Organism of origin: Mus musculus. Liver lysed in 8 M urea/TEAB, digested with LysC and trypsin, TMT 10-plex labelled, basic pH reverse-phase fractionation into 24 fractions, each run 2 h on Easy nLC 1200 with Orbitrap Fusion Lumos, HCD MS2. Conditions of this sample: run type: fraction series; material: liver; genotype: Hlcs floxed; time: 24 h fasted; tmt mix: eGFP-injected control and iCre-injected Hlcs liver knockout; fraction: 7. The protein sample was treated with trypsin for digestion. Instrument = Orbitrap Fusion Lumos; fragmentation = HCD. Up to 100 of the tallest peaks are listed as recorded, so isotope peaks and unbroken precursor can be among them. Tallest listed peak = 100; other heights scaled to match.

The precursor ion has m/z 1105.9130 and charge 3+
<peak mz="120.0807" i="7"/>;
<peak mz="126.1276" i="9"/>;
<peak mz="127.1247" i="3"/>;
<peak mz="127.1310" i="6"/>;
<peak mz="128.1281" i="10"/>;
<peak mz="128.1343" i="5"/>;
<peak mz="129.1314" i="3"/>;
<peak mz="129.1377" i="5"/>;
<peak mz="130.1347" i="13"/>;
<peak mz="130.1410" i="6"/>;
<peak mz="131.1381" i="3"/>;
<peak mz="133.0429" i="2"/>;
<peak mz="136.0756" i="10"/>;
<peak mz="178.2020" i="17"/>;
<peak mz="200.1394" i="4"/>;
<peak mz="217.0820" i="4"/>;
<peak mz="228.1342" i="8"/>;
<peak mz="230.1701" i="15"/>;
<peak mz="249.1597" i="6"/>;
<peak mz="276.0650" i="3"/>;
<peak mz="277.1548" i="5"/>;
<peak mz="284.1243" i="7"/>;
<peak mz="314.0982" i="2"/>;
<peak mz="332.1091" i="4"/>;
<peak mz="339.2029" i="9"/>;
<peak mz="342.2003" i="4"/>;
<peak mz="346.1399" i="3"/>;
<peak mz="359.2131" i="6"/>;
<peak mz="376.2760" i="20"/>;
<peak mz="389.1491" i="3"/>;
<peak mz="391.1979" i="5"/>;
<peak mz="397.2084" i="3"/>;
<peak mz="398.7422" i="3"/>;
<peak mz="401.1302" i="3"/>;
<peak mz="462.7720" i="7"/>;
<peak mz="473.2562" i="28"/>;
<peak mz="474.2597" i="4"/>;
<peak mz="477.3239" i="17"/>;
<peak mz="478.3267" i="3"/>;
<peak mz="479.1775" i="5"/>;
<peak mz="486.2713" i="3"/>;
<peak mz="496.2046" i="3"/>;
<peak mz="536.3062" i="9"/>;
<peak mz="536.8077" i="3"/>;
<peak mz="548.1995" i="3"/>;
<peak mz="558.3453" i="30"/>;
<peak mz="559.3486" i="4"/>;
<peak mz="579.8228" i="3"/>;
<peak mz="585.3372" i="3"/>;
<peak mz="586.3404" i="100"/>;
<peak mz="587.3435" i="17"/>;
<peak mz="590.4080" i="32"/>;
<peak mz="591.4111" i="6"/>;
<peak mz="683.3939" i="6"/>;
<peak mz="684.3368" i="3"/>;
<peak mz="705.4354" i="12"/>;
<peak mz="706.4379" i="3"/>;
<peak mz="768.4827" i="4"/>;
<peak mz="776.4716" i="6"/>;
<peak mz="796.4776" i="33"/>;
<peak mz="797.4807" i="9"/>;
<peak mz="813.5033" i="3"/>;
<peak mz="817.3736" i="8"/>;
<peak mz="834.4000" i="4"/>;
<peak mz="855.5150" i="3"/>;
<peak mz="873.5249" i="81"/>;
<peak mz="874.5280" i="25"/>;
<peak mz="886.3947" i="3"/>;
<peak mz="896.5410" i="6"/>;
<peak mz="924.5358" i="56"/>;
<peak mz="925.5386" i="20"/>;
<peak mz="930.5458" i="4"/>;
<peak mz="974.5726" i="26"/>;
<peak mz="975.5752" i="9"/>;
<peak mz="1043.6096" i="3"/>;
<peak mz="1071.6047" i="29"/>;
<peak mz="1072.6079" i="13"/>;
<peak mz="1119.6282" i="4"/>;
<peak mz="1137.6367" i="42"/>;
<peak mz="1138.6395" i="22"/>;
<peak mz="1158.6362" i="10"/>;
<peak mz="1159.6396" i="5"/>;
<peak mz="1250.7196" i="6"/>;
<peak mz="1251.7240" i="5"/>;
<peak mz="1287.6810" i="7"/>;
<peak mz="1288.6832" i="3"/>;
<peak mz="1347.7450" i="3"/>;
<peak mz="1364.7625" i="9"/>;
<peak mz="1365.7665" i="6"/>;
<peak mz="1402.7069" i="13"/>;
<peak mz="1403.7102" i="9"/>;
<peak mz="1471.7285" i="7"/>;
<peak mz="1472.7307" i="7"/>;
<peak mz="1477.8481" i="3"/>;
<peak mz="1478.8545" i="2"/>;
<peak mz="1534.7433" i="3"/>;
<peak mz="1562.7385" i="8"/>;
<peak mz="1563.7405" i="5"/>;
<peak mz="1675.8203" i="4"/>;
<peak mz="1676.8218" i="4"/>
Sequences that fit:
1. (+229.16)-ENIPLQFSEDC(+57.02)LYLNIYTPADLTK(+229.16) (confident)
PTMs: a TMT 6/10/11-plex tag on the N-terminus, carbamidomethylation on C11 and a TMT 6/10/11-plex tag on K24; Formula: C145[13C]8H237N31[15N]2O46S; Theoretical neutral mass: 3314.7150 Da; Matched intensity: 91%; Bonds covered: 23 of 23; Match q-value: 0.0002; Protein match: Carboxylesterase 1D (Ces1d, Q8VCT4); Species: Mus musculus
Identified fragments:
376.2760,y1+
477.3239,y2+
590.4080,y3+
705.4354,y4+
776.4716,y5+
873.5249,y6+
974.5726,y7+
1137.6367,y8+
1250.7196,y9+
1364.7625,y10+
1477.8481,y11+
359.2131,b1+
473.2562,b2+
586.3404,b3+
683.3939,b4+
796.4776,b5+
924.5358,b6+
1071.6047,b7+
1158.6362,b8+
1287.6810,b9+
1402.7069,b10+
1562.7385,b11+
1675.8203,b12+
855.5150,y6-H2O+
1119.6282,y8-H2O+
1347.7450,y10-NH3+
558.3453,a3+
768.4827,a5+
896.5410,a6+
1043.6096,a7+
1534.7433,a11+
200.1394,NI-CO internal
217.0820,SE internal
228.1342,NI internal
249.1597,LY-CO internal
276.0650,DC(+57.02) internal
277.1548,LY internal
284.1243,PAD internal
314.0982,SED-H2O internal
332.1091,SED internal
339.2029,PLQ internal
389.1491,DC(+57.02)L internal
391.1979,YLN internal
397.2084,PADL internal
479.1775,FSED internal
486.2713,PLQF internal
120.0807,immonium F
133.0429,immonium C(cam)
136.0756,immonium Y
230.1701,whole tag
126.1276,reporter
127.1247,reporter
127.1310,reporter
128.1281,reporter
128.1343,reporter
129.1314,reporter
129.1377,reporter
130.1347,reporter
130.1410,reporter
131.1381,reporter
474.2597,b2+ M+1
478.3267,y2+ M+1
559.3486,a3+ M+1
587.3435,b3+ M+1
591.4111,y3+ M+1
706.4379,y4+ M+1
797.4807,b5+ M+1
874.5280,y6+ M+1
925.5386,b6+ M+1
975.5752,y7+ M+1
1072.6079,b7+ M+1
1138.6395,y8+ M+1
1159.6396,b8+ M+1
1251.7240,y9+ M+1
1288.6832,b9+ M+1
1365.7665,y10+ M+1
1403.7102,b10+ M+1
1478.8545,y11+ M+1
1563.7405,b11+ M+1
1676.8218,b12+ M+1